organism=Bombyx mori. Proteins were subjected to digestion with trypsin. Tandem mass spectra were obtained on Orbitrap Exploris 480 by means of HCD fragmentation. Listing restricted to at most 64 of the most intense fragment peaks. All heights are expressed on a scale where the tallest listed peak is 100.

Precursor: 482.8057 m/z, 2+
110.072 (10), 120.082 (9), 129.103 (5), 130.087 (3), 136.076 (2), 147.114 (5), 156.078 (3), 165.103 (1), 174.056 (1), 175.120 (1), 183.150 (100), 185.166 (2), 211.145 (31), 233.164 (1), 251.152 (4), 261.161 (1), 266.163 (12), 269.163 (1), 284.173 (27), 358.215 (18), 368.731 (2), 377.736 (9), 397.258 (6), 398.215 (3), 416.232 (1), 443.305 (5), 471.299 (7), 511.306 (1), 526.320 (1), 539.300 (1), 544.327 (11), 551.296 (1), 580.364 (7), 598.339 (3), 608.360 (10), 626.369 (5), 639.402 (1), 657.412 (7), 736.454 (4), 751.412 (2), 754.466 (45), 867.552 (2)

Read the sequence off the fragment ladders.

For the precursor at m/z 482.8057 in charge state 2+, the neutral mass is 963.597 Da.

y series, C-terminal residue first, counted from water plus a proton (19.018):
y1 147.114: +128.096 = K
y2 284.173: +137.059 = H
y3 397.258: +113.085 = L/I
y4 544.327: +147.069 = F
y5 657.412: +113.085 = L/I
y6 754.466: +97.054 = P
y7 867.552: +113.086 = L/I
From the final y ion to the full peptide (MH+): 97.05 = P

The peptide in the match is PLPLFIHK, at 963.591 Da by calculation. Telling L from I takes more than these masses.

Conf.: very high, 99%
Fragment assignments: [(110.072, "imm(H)"), (120.082, "imm(F)"), (129.103, "y1-H2O"), (130.087, "y1-NH3"), (147.114, "y1"), (183.150, "a2"), (211.145, "b2"), (233.164, "LF-CO internal"), (251.152, "IH internal"), (261.161, "LF internal"), (266.163, "y2-H2O"), (284.173, "y2"), (358.215, "PLF internal"), (377.736, "y6^2+"), (397.258, "y3"), (471.299, "LPLF internal"), (511.306, "LFIH internal"), (526.320, "y4-H2O"), (544.327, "y4"), (608.360, "PLFIH internal"), (657.412, "y5"), (754.466, "y6"), (867.552, "y7")]